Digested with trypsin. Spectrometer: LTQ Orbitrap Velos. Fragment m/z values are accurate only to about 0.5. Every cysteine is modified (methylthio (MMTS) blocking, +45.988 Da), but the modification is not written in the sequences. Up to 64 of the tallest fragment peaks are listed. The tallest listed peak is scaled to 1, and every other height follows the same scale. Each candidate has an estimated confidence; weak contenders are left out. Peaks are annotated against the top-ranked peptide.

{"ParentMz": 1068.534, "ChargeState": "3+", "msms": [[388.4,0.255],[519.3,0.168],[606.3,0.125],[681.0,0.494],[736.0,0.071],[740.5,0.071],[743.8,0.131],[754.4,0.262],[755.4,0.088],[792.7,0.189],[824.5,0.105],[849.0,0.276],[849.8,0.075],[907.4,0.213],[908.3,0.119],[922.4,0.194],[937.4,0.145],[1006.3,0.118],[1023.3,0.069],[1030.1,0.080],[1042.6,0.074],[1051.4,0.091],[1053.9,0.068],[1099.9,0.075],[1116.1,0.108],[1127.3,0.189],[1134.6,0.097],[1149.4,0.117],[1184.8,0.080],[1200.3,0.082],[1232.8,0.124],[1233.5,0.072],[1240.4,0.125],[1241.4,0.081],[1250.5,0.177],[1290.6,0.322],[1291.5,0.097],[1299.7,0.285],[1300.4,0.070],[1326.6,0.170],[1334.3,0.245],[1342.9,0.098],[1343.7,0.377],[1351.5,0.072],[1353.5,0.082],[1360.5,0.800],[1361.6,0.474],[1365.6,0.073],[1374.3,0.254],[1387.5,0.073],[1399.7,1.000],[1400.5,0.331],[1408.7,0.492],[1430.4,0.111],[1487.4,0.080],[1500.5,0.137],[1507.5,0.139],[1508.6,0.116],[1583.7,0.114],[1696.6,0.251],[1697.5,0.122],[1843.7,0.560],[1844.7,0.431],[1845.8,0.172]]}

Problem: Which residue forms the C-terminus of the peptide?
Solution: Lysine, symbol K.

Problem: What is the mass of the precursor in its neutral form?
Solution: Using (m/z − 1.00728) × 3, the mass is 3202.580 Da.

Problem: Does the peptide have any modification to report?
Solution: No, none to report.

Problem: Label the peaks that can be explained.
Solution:
| m/z | ion |
|---|---|
| 519.3 | y5+ |
| 606.3 | y6+ |
| 681.0 | y14++ |
| 740.5 | b7+ |
| 754.4 | y15++ |
| 849.0 | b15++ |
| 907.4 | y9+ |
| 908.3 | y9+ isotope |
| 922.4 | b16++ |
| 1006.3 | y10+ |
| 1099.9 | b20++ |
| 1134.6 | y12+ |
| 1149.4 | b21++ |
| 1232.8 | y23++ |
| 1250.5 | b23++ |
| 1290.6 | b24-H2O++ |
| 1299.7 | b24++ |
| 1326.6 | b12+ |
| 1334.3 | b25-H2O++ |
| 1342.9 | b25++ |
| 1360.5 | y14+ |
| 1361.6 | y14+ isotope |
| 1374.3 | y26++ |
| 1399.7 | b26-H2O++ |
| 1408.7 | b26++ |
| 1487.4 | y28++ |
| 1500.5 | b28++ |
| 1507.5 | y15+ |
| 1508.6 | y15+ isotope |
| 1583.7 | b14+ |
| 1843.7 | b16+ |
| 1844.7 | b16+ isotope |

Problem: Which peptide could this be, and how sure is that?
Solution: VMILPSVTDEQIQELFPEGAVDSVSMPSGK
How sure: 0.99